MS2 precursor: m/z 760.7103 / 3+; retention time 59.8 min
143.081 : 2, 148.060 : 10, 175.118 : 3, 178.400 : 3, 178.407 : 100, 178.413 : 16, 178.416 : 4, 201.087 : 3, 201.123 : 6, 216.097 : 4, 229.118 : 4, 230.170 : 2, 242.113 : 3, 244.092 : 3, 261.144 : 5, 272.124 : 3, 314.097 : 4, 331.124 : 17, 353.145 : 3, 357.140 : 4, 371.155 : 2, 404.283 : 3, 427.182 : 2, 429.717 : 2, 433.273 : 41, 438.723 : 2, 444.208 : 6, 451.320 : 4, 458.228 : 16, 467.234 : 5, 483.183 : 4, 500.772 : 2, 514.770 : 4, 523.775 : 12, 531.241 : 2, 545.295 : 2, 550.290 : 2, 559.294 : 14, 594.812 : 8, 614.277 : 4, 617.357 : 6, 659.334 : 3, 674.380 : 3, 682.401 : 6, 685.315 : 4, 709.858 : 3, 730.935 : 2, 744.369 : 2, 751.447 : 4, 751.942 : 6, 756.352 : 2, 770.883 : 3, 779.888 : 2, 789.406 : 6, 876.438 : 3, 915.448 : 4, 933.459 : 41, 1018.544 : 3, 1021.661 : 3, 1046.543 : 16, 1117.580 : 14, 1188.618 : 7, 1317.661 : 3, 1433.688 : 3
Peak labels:
y1 +E 148.060
y2 +L 261.144
b1 +[TMTpro]-Q 433.273
b3 +PS 617.357
b4 +G 674.380
b5 +D 789.406
b6 +S 876.438
b7 +G 933.459
b8 +L 1046.543
b9 +A 1117.580
b10 +A 1188.618
b11 +E 1317.661
b7-H2O 915.448
a8 1018.544
int PSG 242.113
int AAE 272.124
int SQD 331.124
int PSGD 357.140
int ISQD 444.208
First choice: [TMTpro]-QPSGDSGLAAETSAISQDLE - very high, 99%
Molecular formula: C88[13C]7H155N23[15N]2O39
Precursor error: +0.1 ppm
Intensity explained: 40%
Bonds covered: 12 of 19
Species: Homo sapiens
Peptide ends: one end was not made by the enzyme

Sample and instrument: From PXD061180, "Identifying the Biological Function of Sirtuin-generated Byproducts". The sample was obtained from Homo sapiens. Conditions of this sample: strain: HCT116; material: cell lysate; extract: soluble fraction after 48-58 °C heat gradient; multiplexed treatments: water control, O-acetyl-ADP-ribose, ADP-ribose, nicotinamide, NAD, AMP (1 mM each). Proteins were subjected to digestion with trypsin. Precursors were fragmented using HCD; instrument: Orbitrap Fusion Lumos.